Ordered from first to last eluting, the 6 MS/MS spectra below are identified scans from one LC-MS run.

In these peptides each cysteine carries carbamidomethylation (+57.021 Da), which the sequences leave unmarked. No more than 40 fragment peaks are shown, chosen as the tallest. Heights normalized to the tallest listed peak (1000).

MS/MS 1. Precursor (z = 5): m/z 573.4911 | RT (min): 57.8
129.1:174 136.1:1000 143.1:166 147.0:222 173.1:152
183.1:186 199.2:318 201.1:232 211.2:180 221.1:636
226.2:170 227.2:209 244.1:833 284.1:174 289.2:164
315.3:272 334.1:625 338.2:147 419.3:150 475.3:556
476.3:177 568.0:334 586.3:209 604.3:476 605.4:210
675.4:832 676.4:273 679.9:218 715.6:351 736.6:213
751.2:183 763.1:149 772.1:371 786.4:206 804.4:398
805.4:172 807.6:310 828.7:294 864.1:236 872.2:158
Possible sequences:
#1 YGLLLACAHGTGHKPLVEAAEAECAPK (prob. 0.90)
Fragment annotation: 147.0 = y1, 244.1 = y2, 315.3 = y3, 475.3 = y4, 604.3 = y5, 675.4 = y6, 338.2 = y6^2, 804.4 = y7, 221.1 = b2, 334.1 = b3, 129.1 = y1-18, 226.2 = y2-18, 227.2 = y2-17, 586.3 = y5-18, 786.4 = y7-18, 419.3 = a4, 136.1 = immonium Y, 476.3 = y4 13C, 605.4 = y5 13C, 805.4 = y7 13C

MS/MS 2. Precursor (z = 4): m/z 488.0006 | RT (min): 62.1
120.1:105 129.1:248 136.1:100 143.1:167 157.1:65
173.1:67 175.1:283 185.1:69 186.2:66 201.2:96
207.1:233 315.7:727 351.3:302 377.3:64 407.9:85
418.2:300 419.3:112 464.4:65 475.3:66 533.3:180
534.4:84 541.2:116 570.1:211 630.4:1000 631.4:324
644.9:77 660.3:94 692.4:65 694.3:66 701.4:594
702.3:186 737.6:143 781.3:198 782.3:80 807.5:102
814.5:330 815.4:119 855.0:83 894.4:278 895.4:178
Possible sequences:
#1 AGISFGKDDMIIAPDKDR (prob. 0.99)
Fragment annotation: 175.1 = y1, 418.2 = y3, 630.4 = y5, 315.7 = y5^2, 701.4 = y6, 351.3 = y6^2, 814.5 = y7, 407.9 = y7^2, 464.4 = y8^2, 644.9 = y11^2, 737.6 = y13^2, 541.2 = y14^3, 570.1 = y15^3, 129.1 = b2, 660.3 = b13^2, 157.1 = y1-18, 533.3 = y4 or b6, 120.1 = immonium F, 419.3 = y3 13C, 631.4 = y5 13C, 702.3 = y6 13C, 815.4 = y7 13C

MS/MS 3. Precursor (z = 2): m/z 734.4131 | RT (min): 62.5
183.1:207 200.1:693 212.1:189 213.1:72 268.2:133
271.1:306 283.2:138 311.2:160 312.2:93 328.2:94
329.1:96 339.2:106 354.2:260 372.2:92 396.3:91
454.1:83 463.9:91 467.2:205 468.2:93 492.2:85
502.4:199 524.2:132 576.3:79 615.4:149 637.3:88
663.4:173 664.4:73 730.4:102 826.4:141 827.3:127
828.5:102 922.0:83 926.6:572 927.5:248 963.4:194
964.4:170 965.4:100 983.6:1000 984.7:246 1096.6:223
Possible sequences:
#1 AQATLGPVDLGVQAK (prob. 0.99)
Fragment annotation: 502.4 = y5, 615.4 = y6, 730.4 = y7, 926.6 = y9, 463.9 = y9^2, 983.6 = y10, 492.2 = y10^2, 1096.6 = y11, 200.1 = b2, 271.1 = b3, 372.2 = b4, 328.2 = y3-18, 329.1 = y3-17, 183.1 = b2-17, 354.2 = b4-18, 467.2 = b5-18, 524.2 = b6-18, 927.5 = y9 13C, 984.7 = y10 13C

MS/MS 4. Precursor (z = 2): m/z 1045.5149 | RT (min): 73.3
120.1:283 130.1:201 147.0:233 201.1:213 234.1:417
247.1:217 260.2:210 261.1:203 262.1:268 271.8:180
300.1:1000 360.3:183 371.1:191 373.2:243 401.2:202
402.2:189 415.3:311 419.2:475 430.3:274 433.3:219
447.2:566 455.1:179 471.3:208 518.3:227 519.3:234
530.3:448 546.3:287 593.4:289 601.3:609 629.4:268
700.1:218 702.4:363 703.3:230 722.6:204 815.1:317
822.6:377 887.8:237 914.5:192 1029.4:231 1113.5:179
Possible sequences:
#1 ADIFVTATGNADVITADHMK (prob. 0.99)
Fragment annotation: 147.0 = y1, 415.3 = y3, 530.3 = y4, 601.3 = y5, 702.4 = y6, 914.5 = y8, 1029.4 = y9, 722.6 = y14^2, 822.6 = y16^2, 300.1 = b3, 447.2 = b4, 546.3 = b5, 130.1 = y1-17, 260.2 = y2-18, 629.4 = b6-18, 419.2 = a4, 518.3 = a5, 120.1 = immonium F

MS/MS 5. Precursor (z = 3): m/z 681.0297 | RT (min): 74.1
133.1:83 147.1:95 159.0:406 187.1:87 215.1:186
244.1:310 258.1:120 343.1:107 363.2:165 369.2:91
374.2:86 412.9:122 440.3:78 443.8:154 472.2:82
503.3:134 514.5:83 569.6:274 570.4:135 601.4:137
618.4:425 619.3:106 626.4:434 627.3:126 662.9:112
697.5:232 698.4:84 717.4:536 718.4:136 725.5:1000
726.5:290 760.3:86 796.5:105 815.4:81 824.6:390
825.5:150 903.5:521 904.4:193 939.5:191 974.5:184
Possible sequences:
#1 RLVAEGVVDQAWVDENIK (prob. 0.99)
Fragment annotation: 147.1 = y1, 374.2 = y3, 503.3 = y4, 618.4 = y5, 717.4 = y6, 903.5 = y7, 974.5 = y8, 369.2 = b3, 440.3 = b4, 626.4 = b6, 725.5 = b7, 363.2 = b7^2, 824.6 = b8, 412.9 = b8^2, 939.5 = b9, 662.9 = b12^2, 697.5 = a7, 796.5 = a8, 159.0 = immonium W, 619.3 = y5 13C, 627.3 = b6 13C, 718.4 = y6 13C, 726.5 = b7 13C, 825.5 = b8 13C, 904.4 = y7 13C

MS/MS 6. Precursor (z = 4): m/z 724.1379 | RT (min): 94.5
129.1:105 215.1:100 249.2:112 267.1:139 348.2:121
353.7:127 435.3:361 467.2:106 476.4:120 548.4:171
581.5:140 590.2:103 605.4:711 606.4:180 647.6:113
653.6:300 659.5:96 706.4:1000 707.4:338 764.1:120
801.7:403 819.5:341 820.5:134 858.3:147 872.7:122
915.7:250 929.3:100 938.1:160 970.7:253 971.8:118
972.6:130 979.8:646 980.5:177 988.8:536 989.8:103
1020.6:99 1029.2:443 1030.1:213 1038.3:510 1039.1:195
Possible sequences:
#1 EHNLKDVDIDIPRDTLTVITGLSGSGK (prob. 0.99)
Fragment annotation: 348.2 = y4, 435.3 = y5, 548.4 = y6, 605.4 = y7, 706.4 = y8, 353.7 = y8^2, 819.5 = y9, 801.7 = y16^2, 858.3 = y17^2, 915.7 = y18^2, 267.1 = b2, 476.4 = b8^2, 938.1 = b16^2, 988.8 = b17^2, 659.5 = b17^3, 1038.3 = b18^2, 764.1 = b20^3, 129.1 = y1-18, 1020.6 = y20-18^2, 249.2 = b2-18, 872.7 = b15-18^2, 979.8 = b17-18^2, 606.4 = y7 13C, 707.4 = y8 13C, 820.5 = y9 13C

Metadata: Species in the dataset: Rhizobium sp. Leaf68 and Sphingomonas sp. Leaf257. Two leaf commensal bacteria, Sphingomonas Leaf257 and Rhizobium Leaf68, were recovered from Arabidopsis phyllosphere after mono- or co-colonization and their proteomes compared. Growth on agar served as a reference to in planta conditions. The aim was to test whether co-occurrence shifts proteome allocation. Enzymatic digestion was performed using trypsin. Spectra were recorded on Orbitrap Fusion using HCD fragmentation. Fragment m/z values are accurate only to about 0.5.